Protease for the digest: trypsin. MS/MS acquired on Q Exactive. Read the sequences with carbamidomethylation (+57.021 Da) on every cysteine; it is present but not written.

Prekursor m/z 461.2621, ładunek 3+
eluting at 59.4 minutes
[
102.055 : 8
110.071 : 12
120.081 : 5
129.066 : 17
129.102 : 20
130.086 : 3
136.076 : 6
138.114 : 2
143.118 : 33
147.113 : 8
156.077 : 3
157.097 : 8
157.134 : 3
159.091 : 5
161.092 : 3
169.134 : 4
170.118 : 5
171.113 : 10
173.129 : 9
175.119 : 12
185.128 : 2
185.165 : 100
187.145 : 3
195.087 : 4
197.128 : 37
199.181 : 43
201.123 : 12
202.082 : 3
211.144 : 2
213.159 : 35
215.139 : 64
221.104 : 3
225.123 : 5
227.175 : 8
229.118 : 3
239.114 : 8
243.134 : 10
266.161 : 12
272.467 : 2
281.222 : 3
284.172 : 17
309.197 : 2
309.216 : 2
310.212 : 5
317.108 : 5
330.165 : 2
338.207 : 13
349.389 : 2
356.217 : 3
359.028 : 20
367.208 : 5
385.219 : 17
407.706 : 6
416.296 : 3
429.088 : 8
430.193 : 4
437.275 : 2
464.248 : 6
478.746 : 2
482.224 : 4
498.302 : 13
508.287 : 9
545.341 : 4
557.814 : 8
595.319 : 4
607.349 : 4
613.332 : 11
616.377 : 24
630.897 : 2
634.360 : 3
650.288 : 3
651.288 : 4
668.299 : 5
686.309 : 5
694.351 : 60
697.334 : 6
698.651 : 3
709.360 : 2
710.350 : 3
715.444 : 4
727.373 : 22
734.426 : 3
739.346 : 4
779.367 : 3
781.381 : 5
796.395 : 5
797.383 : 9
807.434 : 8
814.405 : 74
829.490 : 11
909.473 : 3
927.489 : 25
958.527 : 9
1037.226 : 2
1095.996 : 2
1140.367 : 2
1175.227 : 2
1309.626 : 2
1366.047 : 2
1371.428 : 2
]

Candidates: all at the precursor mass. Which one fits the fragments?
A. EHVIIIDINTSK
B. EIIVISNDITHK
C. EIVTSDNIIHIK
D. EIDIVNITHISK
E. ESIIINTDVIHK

The answer is B.

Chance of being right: 99%
Matched peaks:
147.113,y1
284.172,y2
385.219,y3
498.302,y4
613.332,y5
727.373,y6
814.405,y7
407.706,y7++
927.489,y8
464.248,y8++
243.134,b2
356.217,b3
129.102,y1-H2O
130.086,y1-NH3
266.161,y2-H2O
367.208,y3-H2O
595.319,y5-H2O
709.360,y6-H2O
710.350,y6-NH3
796.395,y7-H2O
797.383,y7-NH3
909.473,y8-H2O
225.123,b2-H2O
338.207,b3-H2O
437.275,b4-H2O
102.055,a1
215.139,a2
317.108,internal SND
330.165,internal DIT
430.193,internal ISND
110.071,imm. H